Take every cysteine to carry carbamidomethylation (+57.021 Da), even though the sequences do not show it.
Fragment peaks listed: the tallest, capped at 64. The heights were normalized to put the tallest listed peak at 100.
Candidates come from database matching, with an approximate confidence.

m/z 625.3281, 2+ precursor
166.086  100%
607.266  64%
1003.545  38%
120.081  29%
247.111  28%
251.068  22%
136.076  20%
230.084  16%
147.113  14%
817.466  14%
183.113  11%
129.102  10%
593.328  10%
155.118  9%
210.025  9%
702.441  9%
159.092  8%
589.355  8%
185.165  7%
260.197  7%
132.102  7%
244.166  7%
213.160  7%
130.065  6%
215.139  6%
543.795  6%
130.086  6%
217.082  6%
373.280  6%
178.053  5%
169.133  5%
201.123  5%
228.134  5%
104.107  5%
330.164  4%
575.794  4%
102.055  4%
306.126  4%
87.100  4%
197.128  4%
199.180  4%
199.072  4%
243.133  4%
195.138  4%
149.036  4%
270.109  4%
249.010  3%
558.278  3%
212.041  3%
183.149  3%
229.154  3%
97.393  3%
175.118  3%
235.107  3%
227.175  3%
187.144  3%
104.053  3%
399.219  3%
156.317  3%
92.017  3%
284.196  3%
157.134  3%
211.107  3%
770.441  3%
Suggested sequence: VM[Oxidation]WDLSELLK
Probability correct: 99%
Formula: C57H92N12O17S | Precursor error: -0.6 ppm | Share of listed intensity explained: 31% | Bonds covered: 8 of 9 | Source protein: PH domain-containing protein (PLOB_00045890, A0ABN8PMJ3) | Organism: Porites lobata
Fragment annotation: 147.113 (y(1)), 260.197 (y(2)), 373.280 (y(3)), 589.355 (y(5)), 702.441 (y(6)), 817.466 (y(7)), 1003.545 (y(8)), 575.794 (y(9)++), 247.111 (b(2)), 129.102 (y(1)-H2O), 130.086 (y(1)-NH3), 543.795 (y(9)-CH4SO++), 183.113 (b(2)-CH4SO), 593.328 (p-CH4SO++), 330.164 (internal-LSE), 102.055 (immonium E), 104.053 (immonium M), 159.092 (immonium W)

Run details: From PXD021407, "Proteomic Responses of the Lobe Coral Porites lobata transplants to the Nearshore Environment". The material is from Porites lobata. Experimental condition: material: coral fragment; extract: host S9 post-mitochondrial protein fraction, tryptic digest. The sample was digested using trypsin. Setup: Q Exactive, HCD.